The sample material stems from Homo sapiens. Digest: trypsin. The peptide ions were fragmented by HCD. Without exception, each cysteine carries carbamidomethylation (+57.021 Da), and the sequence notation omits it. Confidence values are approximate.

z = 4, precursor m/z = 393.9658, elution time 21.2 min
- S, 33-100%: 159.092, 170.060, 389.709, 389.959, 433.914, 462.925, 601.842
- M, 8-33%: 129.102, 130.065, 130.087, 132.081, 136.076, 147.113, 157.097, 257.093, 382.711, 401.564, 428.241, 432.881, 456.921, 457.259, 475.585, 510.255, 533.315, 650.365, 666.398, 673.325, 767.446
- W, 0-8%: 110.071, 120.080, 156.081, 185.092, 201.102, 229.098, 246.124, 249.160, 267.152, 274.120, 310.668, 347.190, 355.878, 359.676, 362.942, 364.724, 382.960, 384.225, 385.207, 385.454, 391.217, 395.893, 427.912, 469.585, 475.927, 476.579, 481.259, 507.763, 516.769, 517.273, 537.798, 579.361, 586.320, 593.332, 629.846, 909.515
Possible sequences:
1) WSPHRAATSYRLK (secure, 99%)
Chemical formula: C71H109N23O18
Source protein: Collagen alpha-1(XII) chain (COL12A1, Q99715)
Position in protein: 2224-2236
Species: Homo sapiens
Neutral mass: 1571.834 Da
Residues the ladder does not order: Y10-L12
Marked peaks: y1 at 147.113, y4 at 579.361, y5 at 666.398, y6 at 767.446, y6++ at 384.225, y8 at 909.515, y9++ at 533.315, y9+++ at 355.878, y10++ at 601.842, y10+++ at 401.564, y11++ at 650.365, y11+++ at 433.914, y12+++ at 462.925, b2 at 274.120, y1-H2O at 129.102, y1-NH3 at 130.087, y10-NH3++ at 593.332, b6-NH3++ at 359.676, a2 at 246.124, precursor-NH3++++ at 389.709, int. SP-CO at 157.097, int. SP at 185.092, imm H at 110.071, imm Y at 136.076, imm W at 159.092, precursor-NH3++++ isotope at 389.959